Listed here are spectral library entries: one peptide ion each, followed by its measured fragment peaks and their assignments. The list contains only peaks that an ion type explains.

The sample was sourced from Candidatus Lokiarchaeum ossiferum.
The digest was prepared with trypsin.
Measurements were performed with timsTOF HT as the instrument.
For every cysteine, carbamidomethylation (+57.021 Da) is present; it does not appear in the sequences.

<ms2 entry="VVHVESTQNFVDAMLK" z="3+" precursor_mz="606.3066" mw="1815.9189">
<mzs>367.695 376.700 391.235 462.273 564.310 577.302 651.348 676.368 734.387 823.430 880.457 937.486 994.498</mzs>
<intensities>11 11 10 14 23 100 23 87 51 15 27 36 43</intensities>
<annotation>"b7-H2O^2" "b7^2" "y3" "y4" "b5" "y5" "b6" "y6" "b7-H2O" "y7" "b8" "y8" "b9"</annotation>
</ms2>
Estimated probability: 0.90

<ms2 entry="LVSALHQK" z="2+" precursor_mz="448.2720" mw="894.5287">
<mzs>251.153 266.127 275.170 342.195 379.210 382.726 391.730 412.229 450.244 508.286 525.314 596.352 665.373 666.352 683.385 764.446 782.454</mzs>
<intensities>2 2 2 2 1 2 4 22 1 4 6 12 5 5 100 3 24</intensities>
<annotation>"LH internal" "HQ internal" "y2" "y6^2" "LHQ internal" "y7-H2O^2" "y7^2" "y3" "ALHQ internal" "y4-NH3" "y4" "y5" "y6-H2O" "y6-NH3" "y6" "y7-H2O" "y7"</annotation>
</ms2>
Estimated probability: 0.99

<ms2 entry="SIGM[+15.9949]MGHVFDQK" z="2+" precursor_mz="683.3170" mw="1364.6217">
<mzs>258.149 275.170 373.172 390.200 537.260 546.247 554.752 555.251 583.257 601.262 674.319 765.371 773.396 829.376 830.413 943.445 961.457 1091.472 1101.519</mzs>
<intensities>70 38 50 63 43 49 32 44 39 57 79 30 100 43 38 41 95 70 64</intensities>
<annotation>"b3" "y2" "y3-NH3" "y3" "y4" "b10^2" "y9^2" "y9^2 isotope" "y10^2" "b11-H2O^2" "precursor-H2O^2" "b8-CH4SO" "y6" "b8" "y7" "y8-H2O" "y8" "b10" "y10-CH4SO"</annotation>
</ms2>
Estimated probability: 0.98

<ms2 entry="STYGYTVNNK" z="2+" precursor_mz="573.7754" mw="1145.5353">
<mzs>189.086 265.117 334.139 358.172 369.691 375.200 474.266 479.737 485.204 521.253 564.775 565.266 721.359 738.376 778.373 795.402 958.465</mzs>
<intensities>3 3 11 14 5 6 20 10 5 4 3 4 5 20 9 100 42</intensities>
<annotation>"b2" "TY internal" "b3-H2O" "y3-NH3" "y6^2" "y3" "y4" "y8^2" "TYGY internal" "y9-H2O^2" "precursor-H2O^2" "precursor-NH3^2" "y6-NH3" "y6" "y7-NH3" "y7" "y8"</annotation>
</ms2>
Estimated probability: 0.99

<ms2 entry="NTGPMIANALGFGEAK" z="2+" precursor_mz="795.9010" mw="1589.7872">
<mzs>347.189 484.189 608.308 614.291 688.355 721.388 738.883 786.899 787.401 792.417 853.386 906.471 977.508</mzs>
<intensities>19 14 62 25 37 23 27 21 35 27 17 44 100</intensities>
<annotation>"y3" "b5-NH3" "y6" "b6" "y14^2" "y7" "y15^2" "precursor-H2O^2" "precursor-NH3^2" "y8" "b9-NH3" "y9" "y10"</annotation>
</ms2>
Estimated probability: 0.99